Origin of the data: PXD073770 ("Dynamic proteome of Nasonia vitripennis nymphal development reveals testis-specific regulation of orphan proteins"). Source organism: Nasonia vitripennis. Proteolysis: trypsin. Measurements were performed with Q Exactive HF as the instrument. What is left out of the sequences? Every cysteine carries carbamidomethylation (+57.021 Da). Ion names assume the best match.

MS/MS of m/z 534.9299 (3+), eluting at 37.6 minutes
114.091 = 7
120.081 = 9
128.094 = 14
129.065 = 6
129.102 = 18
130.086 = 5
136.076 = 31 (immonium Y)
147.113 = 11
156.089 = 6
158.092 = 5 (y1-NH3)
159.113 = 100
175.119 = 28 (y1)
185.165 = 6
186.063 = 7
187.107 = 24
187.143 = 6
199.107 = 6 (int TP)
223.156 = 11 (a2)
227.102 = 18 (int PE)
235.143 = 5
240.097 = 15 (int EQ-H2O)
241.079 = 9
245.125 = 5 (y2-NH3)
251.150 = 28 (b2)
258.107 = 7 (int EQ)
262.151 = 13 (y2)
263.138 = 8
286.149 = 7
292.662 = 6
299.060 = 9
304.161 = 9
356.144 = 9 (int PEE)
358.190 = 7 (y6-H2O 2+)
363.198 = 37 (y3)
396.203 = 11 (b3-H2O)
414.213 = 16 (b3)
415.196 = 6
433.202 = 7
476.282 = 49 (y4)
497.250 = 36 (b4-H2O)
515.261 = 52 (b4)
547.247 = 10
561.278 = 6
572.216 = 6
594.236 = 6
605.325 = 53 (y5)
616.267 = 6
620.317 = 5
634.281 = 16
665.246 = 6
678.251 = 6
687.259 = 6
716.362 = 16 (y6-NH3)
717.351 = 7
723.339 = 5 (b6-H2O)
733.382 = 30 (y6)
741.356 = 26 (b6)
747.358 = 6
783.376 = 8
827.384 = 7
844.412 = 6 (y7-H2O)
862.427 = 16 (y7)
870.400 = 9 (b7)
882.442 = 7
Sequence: HLYTPEEQELTSR [99%]
PTMs: none | Molecular formula: C69H107N19O25 | Precursor error: -0.4 ppm | Explained intensity: 58% | Bonds covered: 10 of 12 | Measured neutral mass: 1601.768 Da